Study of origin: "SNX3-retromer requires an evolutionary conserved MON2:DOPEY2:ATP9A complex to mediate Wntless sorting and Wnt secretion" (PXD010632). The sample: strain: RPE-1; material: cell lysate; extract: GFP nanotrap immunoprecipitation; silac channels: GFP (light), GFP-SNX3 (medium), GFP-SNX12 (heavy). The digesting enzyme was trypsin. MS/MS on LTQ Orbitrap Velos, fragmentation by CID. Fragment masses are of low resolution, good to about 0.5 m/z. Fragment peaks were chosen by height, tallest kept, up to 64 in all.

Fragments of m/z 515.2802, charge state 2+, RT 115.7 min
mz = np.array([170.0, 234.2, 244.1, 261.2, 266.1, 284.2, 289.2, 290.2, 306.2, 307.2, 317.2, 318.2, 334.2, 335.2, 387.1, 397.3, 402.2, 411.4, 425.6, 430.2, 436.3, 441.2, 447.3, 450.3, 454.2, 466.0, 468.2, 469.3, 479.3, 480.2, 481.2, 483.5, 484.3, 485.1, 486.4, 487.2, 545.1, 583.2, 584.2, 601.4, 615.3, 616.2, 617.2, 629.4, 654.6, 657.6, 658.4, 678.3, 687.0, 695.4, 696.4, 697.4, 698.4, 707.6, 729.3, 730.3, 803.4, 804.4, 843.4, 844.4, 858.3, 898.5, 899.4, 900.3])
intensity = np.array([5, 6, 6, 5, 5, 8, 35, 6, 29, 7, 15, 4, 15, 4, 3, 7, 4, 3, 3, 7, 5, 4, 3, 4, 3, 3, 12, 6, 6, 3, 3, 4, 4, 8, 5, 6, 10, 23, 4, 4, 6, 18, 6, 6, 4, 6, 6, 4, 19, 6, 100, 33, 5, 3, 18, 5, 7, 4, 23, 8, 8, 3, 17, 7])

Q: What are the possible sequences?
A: WFLDALEK(+8.01), probability 99%

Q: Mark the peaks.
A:
696.4 → y6
697.4 → y6 isotope
306.2 → a2
583.2 → y5
843.4 → y7
334.2 → b2
468.2 → y4
844.4 → y7 isotope
284.2 → y2
397.3 → y3
615.3 → b5-H2O
266.1 → y2-H2O
584.2 → y5 isotope
450.3 → y4-H2O
678.3 → y6-H2O
447.3 → b3

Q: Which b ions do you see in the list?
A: b2 and b3.

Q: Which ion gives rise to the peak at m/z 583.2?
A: m/z 583.2 is labelled y5, which refers to the last 5 residues (DALEK), charge 1+.

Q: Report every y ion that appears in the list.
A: y2, y3, y4, y5, y6 and y7.

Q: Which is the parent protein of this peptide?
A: Cell division cycle protein 16 homolog (CDC16, Q13042), residues 424 to 431.